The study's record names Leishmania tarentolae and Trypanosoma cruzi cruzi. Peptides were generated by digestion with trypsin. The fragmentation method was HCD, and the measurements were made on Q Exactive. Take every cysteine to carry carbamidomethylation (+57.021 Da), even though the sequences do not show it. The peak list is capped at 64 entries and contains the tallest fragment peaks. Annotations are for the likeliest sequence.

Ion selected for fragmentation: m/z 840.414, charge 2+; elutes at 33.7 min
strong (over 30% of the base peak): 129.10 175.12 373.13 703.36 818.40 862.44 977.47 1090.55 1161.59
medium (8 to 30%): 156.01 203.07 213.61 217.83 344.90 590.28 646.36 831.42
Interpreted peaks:
175.12	y(1)
203.07	b(2)
373.13	b(4)-H2O
590.28	b(6)
703.36	b(7)
818.40	b(8)
831.42	p-H2O++
862.44	y(9)
977.47	y(10)
1090.55	y(11)
1161.59	y(12)
ID: DSSTKALDGAGTASKDR, fairly confident, 90%
Formula: C66H114N22O29
Theoretical neutral mass: 1678.8122 Da
Share of listed intensity explained: 76%
Bonds covered: 6 of 16
From protein: Mitochondrial RNA binding complex 1 subunit (LtaPh_3327400, A0A640KWS6)
Stretches of unproven order: D1-S2, S3-K5, G9-D16